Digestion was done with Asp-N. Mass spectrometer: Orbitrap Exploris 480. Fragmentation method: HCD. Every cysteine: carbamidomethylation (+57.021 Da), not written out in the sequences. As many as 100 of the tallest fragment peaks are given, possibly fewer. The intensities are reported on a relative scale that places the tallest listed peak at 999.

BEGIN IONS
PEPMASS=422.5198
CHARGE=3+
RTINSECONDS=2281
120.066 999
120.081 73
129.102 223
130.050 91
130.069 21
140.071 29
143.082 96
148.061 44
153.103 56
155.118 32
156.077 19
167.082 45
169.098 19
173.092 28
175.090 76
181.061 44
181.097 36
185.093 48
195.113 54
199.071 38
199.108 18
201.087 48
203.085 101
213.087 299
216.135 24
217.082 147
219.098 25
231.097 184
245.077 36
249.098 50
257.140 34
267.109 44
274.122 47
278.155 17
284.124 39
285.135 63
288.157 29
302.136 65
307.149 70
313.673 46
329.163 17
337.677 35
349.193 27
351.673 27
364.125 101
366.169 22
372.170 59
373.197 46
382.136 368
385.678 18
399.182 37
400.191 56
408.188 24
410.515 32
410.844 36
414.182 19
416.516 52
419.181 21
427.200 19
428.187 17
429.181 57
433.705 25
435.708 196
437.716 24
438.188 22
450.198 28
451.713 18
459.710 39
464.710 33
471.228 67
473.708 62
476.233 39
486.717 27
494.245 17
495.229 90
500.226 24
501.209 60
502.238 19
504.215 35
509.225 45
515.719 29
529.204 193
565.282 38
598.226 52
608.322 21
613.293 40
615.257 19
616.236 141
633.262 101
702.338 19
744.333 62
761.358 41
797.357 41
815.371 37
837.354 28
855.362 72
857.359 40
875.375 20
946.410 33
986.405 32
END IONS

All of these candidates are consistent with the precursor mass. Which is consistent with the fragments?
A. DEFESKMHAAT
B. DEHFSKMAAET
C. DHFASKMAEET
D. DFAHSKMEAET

B = DEHFSKMAAET.

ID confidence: 0.99
Assigned peaks: 120.066 -> y1 | 245.077 -> b2 | 382.136 -> b3 | 529.204 -> b4 | 616.236 -> b5 | 744.333 -> b6 | 875.375 -> b7 | 438.188 -> b7²⁺ | 946.410 -> b8 | 473.708 -> b8²⁺ | 509.225 -> b9²⁺ | 231.097 -> y2-H2O | 302.136 -> y3-H2O | 504.215 -> y5-H2O | 433.705 -> y8-H2O²⁺ | 502.238 -> y9-H2O²⁺ | 364.125 -> b3-H2O | 598.226 -> b5-H2O | 857.359 -> b7-H2O | 429.181 -> b7-H2O²⁺ | 500.226 -> b9-H2O²⁺ | 217.082 -> a2 | 501.209 -> a4 | 416.516 -> prec-H2O³⁺ | 143.082 -> int. AA | 173.092 -> int. AE-CO | 175.090 -> int. MA-CO | 201.087 -> int. AE | 203.085 -> int. MA | 216.135 -> int. SK | 249.098 -> int. EH-H2O | 257.140 -> int. HF-CO | 267.109 -> int. EH | 274.122 -> int. MAA | 285.135 -> int. HF | 372.170 -> int. HFS | 494.245 -> int. FSKM | 120.081 -> immonium F